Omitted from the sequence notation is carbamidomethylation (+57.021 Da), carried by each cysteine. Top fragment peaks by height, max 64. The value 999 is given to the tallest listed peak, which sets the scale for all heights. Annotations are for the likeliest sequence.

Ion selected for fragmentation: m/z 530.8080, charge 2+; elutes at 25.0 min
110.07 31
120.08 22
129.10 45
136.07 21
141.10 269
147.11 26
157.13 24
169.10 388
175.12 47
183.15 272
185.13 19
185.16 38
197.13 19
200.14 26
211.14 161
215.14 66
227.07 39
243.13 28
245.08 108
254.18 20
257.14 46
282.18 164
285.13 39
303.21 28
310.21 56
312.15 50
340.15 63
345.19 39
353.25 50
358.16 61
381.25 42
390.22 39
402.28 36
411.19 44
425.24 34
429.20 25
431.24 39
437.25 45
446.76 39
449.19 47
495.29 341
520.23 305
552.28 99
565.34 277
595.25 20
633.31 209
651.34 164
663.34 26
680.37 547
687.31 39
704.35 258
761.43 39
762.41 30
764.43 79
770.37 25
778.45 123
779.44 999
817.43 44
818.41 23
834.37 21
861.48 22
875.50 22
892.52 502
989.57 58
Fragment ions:
mz,ion
147.11,y1 +K
303.21,y2 +R
402.28,y3 +V
565.34,y4 +Y
680.37,y5 +D
779.44,y6 +V
390.22,y6 2+
892.52,y7 +I
446.76,y7 2+
989.57,y8 +P
495.29,y8 2+
169.10,b2 +AP
282.18,b3 +I
381.25,b4 +V
129.10,y1-H2O
663.34,y5-NH3
761.43,y6-H2O
762.41,y6-NH3
875.50,y7-NH3
141.10,a2
254.18,a3
353.25,a4
183.15,int. PI-CO
211.14,int. PI
310.21,int. PIV
425.24,int. PIVD
136.07,immonium Y
First choice: APIVDYVRK (99%)
Modified residues: none
Mass error: -5.9 ppm
Intensity explained: 65%
Cleavages seen: 8 of 8
Source protein: GCN5-related N-acetyltransferase (Fjoh_3310, A5FEN7)
Residues: 84-92
Species: Flavobacterium johnsoniae

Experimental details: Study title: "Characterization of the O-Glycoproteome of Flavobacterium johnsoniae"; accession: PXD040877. This one is from Flavobacterium johnsoniae UW101. The sample: strain: UW101; material: soluble fraction; extract: SDS-PAGE gel bands, trypsin digest. Protease used: trypsin. The mass spectrometer used for acquisition was Orbitrap Fusion Lumos.